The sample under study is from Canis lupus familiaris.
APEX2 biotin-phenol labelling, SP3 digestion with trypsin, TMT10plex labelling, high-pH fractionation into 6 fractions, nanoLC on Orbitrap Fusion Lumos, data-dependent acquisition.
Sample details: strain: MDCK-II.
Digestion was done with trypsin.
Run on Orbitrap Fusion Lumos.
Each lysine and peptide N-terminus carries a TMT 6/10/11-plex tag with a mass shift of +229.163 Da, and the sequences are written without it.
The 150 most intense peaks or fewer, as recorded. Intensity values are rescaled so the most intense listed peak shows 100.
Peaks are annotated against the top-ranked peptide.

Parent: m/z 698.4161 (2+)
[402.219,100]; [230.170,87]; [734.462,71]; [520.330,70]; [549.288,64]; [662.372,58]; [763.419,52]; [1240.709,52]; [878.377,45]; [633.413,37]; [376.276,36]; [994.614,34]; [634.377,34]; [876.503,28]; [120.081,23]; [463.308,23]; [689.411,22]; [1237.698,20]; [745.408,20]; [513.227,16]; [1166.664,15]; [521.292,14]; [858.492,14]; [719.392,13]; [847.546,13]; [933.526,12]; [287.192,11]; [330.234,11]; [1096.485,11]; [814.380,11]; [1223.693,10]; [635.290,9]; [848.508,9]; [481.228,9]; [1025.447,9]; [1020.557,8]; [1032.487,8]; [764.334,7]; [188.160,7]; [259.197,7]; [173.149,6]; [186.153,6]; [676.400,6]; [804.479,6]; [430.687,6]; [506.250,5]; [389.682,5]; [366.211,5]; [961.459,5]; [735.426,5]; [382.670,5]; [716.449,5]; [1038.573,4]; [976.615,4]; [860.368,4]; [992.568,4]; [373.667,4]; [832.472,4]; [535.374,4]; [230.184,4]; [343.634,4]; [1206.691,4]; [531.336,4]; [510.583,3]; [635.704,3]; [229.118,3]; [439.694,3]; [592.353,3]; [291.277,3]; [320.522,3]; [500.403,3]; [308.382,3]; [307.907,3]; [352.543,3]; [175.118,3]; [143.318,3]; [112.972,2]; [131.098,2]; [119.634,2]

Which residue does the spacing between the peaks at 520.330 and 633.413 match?
Delta = 113.083; match: leucine or isoleucine (L/I) (residue mass 113.084).

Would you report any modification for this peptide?
No reportable modification.

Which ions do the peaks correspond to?
120.081 F immonium, 230.170 whole tag, 259.197 a1, 287.192 b1, 376.276 y1, 402.219 b2, 463.308 y2, 520.330 y3, 521.292 a3, 549.288 b3, 633.413 y4, 634.377 a4, 662.372 b4, 689.411 precursor-H2O 2+, 716.449 y5-H2O, 734.462 y5, 735.426 a5, 745.408 b5-H2O, 763.419 b5, 847.546 y6, 848.508 a6, 858.492 b6-H2O, 876.503 b6, 933.526 b7, 992.568 a8, 994.614 y7, 1020.557 b8

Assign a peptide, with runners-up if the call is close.
GDFITIGSK
Conf.: 0.99

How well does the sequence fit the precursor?
With a calculated m/z of 698.4160, the error comes to +0.1 ppm.